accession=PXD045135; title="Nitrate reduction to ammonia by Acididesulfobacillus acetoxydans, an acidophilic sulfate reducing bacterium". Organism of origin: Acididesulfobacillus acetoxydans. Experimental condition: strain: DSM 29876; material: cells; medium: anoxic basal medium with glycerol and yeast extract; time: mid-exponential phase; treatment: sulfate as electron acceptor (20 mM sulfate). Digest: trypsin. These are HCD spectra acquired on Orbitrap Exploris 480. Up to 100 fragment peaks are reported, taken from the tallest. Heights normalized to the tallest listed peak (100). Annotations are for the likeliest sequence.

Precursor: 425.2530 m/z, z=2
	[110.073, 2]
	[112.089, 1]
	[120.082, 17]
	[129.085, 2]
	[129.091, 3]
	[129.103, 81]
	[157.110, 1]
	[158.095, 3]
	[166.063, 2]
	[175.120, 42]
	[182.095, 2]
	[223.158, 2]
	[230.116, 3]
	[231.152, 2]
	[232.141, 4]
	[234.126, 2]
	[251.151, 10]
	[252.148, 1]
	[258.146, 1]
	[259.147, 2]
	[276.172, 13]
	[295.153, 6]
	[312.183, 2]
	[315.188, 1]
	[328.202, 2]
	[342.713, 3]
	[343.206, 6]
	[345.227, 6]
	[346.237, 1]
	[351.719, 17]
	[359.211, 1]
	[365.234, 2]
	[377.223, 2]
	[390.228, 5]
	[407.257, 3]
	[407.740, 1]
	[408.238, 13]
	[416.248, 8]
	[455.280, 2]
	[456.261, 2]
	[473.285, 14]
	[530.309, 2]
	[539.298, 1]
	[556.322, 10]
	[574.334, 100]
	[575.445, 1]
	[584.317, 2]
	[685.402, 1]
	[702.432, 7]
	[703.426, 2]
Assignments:
m/z 175.120: y(1) +R
m/z 232.141: y(2) +G
m/z 345.227: y(3) +I
m/z 473.285: y(4) +Q
m/z 574.334: y(5) +T
m/z 702.432: y(6) +K
m/z 351.719: y(6)(2+)
m/z 276.172: b(2) +FK
m/z 377.223: b(3) +T
m/z 157.110: y(1)-H2O
m/z 158.095: y(1)-NH3
m/z 328.202: y(3)-NH3
m/z 456.261: y(4)-NH3
m/z 556.322: y(5)-H2O
m/z 685.402: y(6)-NH3
m/z 342.713: y(6)-H2O(2+)
m/z 343.206: y(6)-NH3(2+)
m/z 259.147: b(2)-NH3
m/z 359.211: b(3)-H2O
m/z 416.248: precursor-H2O(2+)
m/z 230.116: int(TQ)
m/z 112.089: imm R-NH3
m/z 120.082: imm F
Best candidate: FKTQIGR
Confidence in the match: almost certain
Other possibilities: -
Theoretical neutral mass: 848.4868 Da
Mass error: +5.4 ppm
Intensity explained: 63%
Cleavages seen: 6 of 6
Protein match: 4Fe4S-binding SPASM domain protein (DEACI_2036, A0A8S0WGU8)
Residues: 275-281
Taxon: Acididesulfobacillus acetoxydans
Precursor neutral mass: 848.491 Da
Order not shown by the fragments: none